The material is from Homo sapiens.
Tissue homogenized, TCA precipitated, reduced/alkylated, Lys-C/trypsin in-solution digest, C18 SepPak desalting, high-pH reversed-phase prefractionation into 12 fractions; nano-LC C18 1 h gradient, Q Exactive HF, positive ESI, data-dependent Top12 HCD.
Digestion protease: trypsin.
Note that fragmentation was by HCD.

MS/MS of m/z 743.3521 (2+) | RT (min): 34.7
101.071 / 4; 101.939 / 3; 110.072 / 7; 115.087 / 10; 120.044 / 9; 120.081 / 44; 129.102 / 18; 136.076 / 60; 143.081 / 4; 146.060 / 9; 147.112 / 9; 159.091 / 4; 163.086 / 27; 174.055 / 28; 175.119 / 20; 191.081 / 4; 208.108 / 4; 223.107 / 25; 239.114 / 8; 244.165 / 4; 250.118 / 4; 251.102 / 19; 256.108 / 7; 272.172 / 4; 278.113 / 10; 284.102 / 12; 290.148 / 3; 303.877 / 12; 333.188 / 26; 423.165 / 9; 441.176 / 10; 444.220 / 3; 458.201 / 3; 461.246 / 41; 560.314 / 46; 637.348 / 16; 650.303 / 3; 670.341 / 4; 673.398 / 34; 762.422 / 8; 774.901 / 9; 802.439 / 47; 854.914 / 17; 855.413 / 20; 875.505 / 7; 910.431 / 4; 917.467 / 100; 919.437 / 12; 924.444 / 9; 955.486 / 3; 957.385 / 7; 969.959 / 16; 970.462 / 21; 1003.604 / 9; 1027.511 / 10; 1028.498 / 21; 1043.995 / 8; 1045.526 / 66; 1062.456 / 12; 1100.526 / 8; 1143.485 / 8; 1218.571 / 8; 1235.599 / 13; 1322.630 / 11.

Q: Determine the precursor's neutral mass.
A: 1484.690 Da, i.e. (m/z − 1.00728) × 2.

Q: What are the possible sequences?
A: {"YSW[Trp->Kynurenin]QDEIVQGTR": "90%"}

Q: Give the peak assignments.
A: 101.071 is imm(Q), 136.076 is imm(Y), 159.091 is imm(W), 175.119 is y1, 223.107 is a2, 250.118 is internal SW[Trp->Kynurenin]-CO, 251.102 is b2, 278.113 is internal SW[Trp->Kynurenin], 333.188 is y3, 423.165 is b3-H2O, 441.176 is b3, 444.220 is y4-NH3, 461.246 is y4, 560.314 is y5, 673.398 is y6, 802.439 is y7, 917.467 is y8, 1027.511 is y9-H2O, 1028.498 is y9-NH3, 1045.526 is y9, 1218.571 is y10-NH3, 1235.599 is y10, 1322.630 is y11

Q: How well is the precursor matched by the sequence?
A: The deviation from the calculated m/z of 743.3521 is +0.1 ppm.

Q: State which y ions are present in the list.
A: y1, y3, y4, y5, y6, y7, y8, y9, y10 and y11.